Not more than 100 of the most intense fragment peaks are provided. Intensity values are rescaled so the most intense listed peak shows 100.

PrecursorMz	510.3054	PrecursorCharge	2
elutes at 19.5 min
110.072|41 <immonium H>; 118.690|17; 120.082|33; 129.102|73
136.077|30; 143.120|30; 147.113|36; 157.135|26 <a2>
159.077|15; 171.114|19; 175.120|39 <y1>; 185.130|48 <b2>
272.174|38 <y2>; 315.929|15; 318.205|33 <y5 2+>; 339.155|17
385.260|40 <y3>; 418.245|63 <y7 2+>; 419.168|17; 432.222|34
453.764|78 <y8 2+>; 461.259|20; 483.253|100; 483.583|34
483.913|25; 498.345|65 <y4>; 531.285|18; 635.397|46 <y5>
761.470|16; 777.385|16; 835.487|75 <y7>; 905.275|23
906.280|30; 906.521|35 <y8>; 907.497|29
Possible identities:
* IAAEHLLPR: 99%
PTMs: none | Calculated mass: 1018.5924 Da | Bond coverage: 7 of 8 | Source protein: endopeptidase La (C3Y92_15605, A0A4P6HMW2) | Measured neutral mass: 1018.596 Da | Residues whose order the peaks leave open: A3-E4

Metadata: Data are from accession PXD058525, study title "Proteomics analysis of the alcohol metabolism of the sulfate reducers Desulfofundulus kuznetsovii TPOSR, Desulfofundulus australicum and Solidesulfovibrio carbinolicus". Sample details: material: cells; genotype: wild type; treatment: electron donor: methanol; dose: 20 mM; medium: sulfate basal medium with cobalt and vitamin B12; time: mid-exponential phase. Proteolytic enzyme: trypsin. The fragmentation method was HCD, and the measurements were made on Orbitrap Exploris 480.